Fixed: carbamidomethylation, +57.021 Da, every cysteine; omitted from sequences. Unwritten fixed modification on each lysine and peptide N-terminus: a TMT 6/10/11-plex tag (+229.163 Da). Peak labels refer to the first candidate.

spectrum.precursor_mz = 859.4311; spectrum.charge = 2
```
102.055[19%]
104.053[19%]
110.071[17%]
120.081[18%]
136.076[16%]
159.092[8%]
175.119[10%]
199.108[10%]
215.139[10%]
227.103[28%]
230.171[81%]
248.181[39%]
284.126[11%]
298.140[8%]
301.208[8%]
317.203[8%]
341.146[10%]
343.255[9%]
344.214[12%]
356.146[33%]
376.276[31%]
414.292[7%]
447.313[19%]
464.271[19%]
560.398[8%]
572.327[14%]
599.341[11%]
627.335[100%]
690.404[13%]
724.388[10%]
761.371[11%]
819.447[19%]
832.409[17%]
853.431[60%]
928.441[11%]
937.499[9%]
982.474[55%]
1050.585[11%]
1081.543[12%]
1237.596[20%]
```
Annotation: 627.335 -> b3, 230.171 -> cleaved tag, 853.431 -> b5, 982.474 -> b6, 356.146 -> int. PEE, 227.103 -> int. PE, 1237.596 -> b9-H2O, 104.053 -> immonium M, 102.055 -> y1-H2O, 464.271 -> b2, 120.081 -> immonium F, 136.076 -> immonium Y, 1081.543 -> b7, 599.341 -> a3, 724.388 -> b4, 215.139 -> y2-H2O, 199.108 -> int. PE-CO, 317.203 -> b1
ID: SFYPEEVSSMVLT (99%)
Elemental formula: C75[13C]4H121N14[15N]O25S
Intensity explained: 64%
Bond coverage: 7 of 12
Source protein: Heat shock cognate 71 kDa protein (HSPA8, P11142)
Measured neutral mass: 1716.848 Da

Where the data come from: The sample derives from Homo sapiens. Conditions of this sample: material: esophageal biopsy; multiplexed: Barrett's esophagus, paired adjacent normal and non-Barrett's control biopsies. Protein digestion was performed with trypsin. The mass spectrometer used for acquisition was Q Exactive HF-X. Multiply charged fragments may be listed at their singly charged m/z, since the data were charge-deconvoluted.